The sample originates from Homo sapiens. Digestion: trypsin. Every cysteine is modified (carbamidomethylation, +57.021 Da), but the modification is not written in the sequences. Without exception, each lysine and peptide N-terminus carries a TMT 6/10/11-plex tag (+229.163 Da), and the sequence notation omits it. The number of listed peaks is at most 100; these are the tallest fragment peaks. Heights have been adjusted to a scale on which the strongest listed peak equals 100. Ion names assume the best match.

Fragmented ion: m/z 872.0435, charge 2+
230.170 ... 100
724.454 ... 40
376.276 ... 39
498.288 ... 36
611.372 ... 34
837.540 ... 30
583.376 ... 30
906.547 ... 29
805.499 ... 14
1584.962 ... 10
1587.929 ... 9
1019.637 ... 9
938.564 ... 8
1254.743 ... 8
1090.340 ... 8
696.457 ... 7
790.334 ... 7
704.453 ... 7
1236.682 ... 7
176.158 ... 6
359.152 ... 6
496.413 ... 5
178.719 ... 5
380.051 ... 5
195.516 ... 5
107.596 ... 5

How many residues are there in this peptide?
Residues: 13.

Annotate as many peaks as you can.
376.276 [y1 +K], 704.453 [y5], 805.499 [y6 +T], 906.547 [y7 +T], 1019.637 [y8 +L], 498.288 [b3 +PGN], 611.372 [b4 +L], 724.454 [b5 +L], 837.540 [b6 +L], 583.376 [a4], 696.457 [a5], 230.170 [cleaved tag]

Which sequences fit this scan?
1. PGNLLLTTGGTLK [99%]

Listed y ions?
y1, y5, y6, y7 and y8.

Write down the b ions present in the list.
b3, b4, b5 and b6.

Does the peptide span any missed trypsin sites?
No, none.